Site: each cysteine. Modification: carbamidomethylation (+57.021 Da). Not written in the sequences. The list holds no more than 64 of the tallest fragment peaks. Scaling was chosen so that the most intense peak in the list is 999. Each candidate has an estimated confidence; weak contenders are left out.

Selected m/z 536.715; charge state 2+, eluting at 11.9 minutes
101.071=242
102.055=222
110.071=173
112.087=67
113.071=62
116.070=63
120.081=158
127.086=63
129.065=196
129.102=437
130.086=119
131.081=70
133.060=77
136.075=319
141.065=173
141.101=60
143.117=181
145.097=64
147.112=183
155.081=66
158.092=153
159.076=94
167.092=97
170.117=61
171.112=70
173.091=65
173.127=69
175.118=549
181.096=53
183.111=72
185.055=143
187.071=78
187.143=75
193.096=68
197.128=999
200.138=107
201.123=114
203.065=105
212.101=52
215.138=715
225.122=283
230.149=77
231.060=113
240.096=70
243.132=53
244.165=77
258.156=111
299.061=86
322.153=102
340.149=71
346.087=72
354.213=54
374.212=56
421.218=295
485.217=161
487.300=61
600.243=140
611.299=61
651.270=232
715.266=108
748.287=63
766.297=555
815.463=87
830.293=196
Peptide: ELDDDYM(+15.99)R - almost certain, 99%
Modifications: oxidation on M7 | Chemical formula: C43H65N11O19S | Calculated monoisotopic mass: 1071.4179 Da | Explained intensity: 44% | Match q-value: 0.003 | Measured neutral mass: 1071.415 Da | Order not fixed by the main ion series: E1-L2
Fragment annotation:
101.071=242 (unassigned)
102.055=222 (a(1))
110.071=173 (unassigned)
112.087=67 (R-17 immonium)
113.071=62 (unassigned)
116.070=63 (unassigned)
120.081=158 (unassigned)
127.086=63 (unassigned)
129.065=196 (unassigned)
129.102=437 (unassigned)
130.086=119 (unassigned)
131.081=70 (unassigned)
133.060=77 (unassigned)
136.075=319 (Y immonium)
141.065=173 (unassigned)
141.101=60 (unassigned)
143.117=181 (unassigned)
145.097=64 (unassigned)
147.112=183 (unassigned)
155.081=66 (unassigned)
158.092=153 (y(1)-17)
159.076=94 (unassigned)
167.092=97 (unassigned)
170.117=61 (unassigned)
171.112=70 (unassigned)
173.091=65 (unassigned)
173.127=69 (unassigned)
175.118=549 (y(1))
181.096=53 (unassigned)
183.111=72 (unassigned)
185.055=143 (unassigned)
187.071=78 (unassigned)
187.143=75 (unassigned)
193.096=68 (unassigned)
197.128=999 (unassigned)
200.138=107 (unassigned)
201.123=114 (unassigned)
203.065=105 (unassigned)
212.101=52 (unassigned)
215.138=715 (a(2))
225.122=283 (b(2)-18)
230.149=77 (unassigned)
231.060=113 (unassigned)
240.096=70 (unassigned)
243.132=53 (b(2))
244.165=77 (unassigned)
258.156=111 (y(2)-64)
299.061=86 (unassigned)
322.153=102 (y(2))
340.149=71 (b(3)-18)
346.087=72 (int(DDD))
354.213=54 (unassigned)
374.212=56 (unassigned)
421.218=295 (y(3)-64)
485.217=161 (y(3))
487.300=61 (unassigned)
600.243=140 (y(4))
611.299=61 (unassigned)
651.270=232 (y(5)-64)
715.266=108 (y(5))
748.287=63 (unassigned)
766.297=555 (y(6)-64)
815.463=87 (unassigned)
830.293=196 (y(6))

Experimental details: Peptides were produced with trypsin as the protease. The instrument in this experiment was Q Exactive HF; ions were fragmented by HCD.